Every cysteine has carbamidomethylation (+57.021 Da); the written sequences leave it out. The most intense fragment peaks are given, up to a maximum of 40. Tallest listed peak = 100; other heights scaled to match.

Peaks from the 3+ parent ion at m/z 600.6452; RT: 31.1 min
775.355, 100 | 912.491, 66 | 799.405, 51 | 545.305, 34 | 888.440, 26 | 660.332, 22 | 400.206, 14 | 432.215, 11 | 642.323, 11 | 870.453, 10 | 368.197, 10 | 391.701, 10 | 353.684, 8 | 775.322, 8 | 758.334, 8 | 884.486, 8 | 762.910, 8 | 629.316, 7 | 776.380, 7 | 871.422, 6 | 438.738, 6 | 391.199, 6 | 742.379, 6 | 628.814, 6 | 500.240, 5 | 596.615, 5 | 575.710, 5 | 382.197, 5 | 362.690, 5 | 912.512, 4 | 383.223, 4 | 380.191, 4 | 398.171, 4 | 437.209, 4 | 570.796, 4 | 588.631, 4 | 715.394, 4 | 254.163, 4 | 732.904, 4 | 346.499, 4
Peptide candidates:
- RPGSVGSTGLIDDLRQE [0.99]
PTMs: none | Molecular formula: C74H126N24O28 | Calculated monoisotopic mass: 1798.9173 Da | Mass error: -2.0 ppm | Matched intensity: 73% | Source protein: Uncharacterized protein (CCNA_03773, A0A0H3CFW6) | Residues: 241-257 | Species: Caulobacter vibrioides | Specificity: one end was not made by the enzyme | Residues whose order the peaks leave open: R1-P2, G3-T8, Q16-E17
Interpreted peaks: y(6) 775.355; b(10) 912.491; b(9) 799.405; y(4) 545.305; y(7) 888.440; y(5) 660.332; b(9)^2+ 400.206; y(3) 432.215; y(5)-18 642.323; y(6)-17 758.334; b(15)^2+ 762.910; y(7)-17 871.422; b(9)-18^2+ 391.199; b(8) 742.379; b(8)-18^2+ 362.690; b(12)^2+ 570.796; b(2) 254.163

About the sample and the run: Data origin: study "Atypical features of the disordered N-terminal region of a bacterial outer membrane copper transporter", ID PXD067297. Source organism: Caulobacter vibrioides NA1000. Proteins were cut into peptides with trypsin. These spectra were measured on timsTOF Pro.